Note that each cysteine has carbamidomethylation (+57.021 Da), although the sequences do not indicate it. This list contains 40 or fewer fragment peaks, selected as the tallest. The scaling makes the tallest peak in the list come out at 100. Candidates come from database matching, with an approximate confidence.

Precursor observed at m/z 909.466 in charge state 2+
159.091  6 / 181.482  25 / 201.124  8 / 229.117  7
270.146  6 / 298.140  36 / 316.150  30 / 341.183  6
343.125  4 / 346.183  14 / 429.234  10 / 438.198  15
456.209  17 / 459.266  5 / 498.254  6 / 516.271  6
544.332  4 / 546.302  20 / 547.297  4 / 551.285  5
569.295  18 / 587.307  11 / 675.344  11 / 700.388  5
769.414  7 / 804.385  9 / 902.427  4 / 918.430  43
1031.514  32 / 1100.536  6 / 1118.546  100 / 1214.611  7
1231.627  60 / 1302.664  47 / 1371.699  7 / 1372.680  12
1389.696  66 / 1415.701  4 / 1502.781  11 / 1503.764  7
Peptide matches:
1. DSLLSALSLNEESLGNR	0.99
Modified residues: none; Elemental formula: C75H128N22O30; Intensity explained: 84%; Backbone bonds with an ion: 12 of 16; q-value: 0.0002; Source protein: Eukaryotic translation initiation factor 4B (EIF4B, P23588); Species: Homo sapiens; Precursor neutral mass: 1816.917 Da
Peaks accounted for:
ion	m/z
internal SL	201.124
b3-H2O	298.140
b3	316.150
y3	346.183
b4	429.234
y4	459.266
b5-H2O	498.254
b5	516.271
y5	546.302
b6-H2O	569.295
b6	587.307
y6	675.344
b7	700.388
b8-H2O	769.414
y7	804.385
y8	918.430
y9	1031.514
y10-H2O	1100.536
y10	1118.546
y11-NH3	1214.611
y11	1231.627
y12	1302.664
y13-H2O	1371.699
y13-NH3	1372.680
y13	1389.696
y14	1502.781

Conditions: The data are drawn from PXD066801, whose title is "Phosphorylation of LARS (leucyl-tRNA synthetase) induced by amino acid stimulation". This one is from Homo sapiens. Protein digestion was performed with trypsin. The instrument was Orbitrap Eclipse.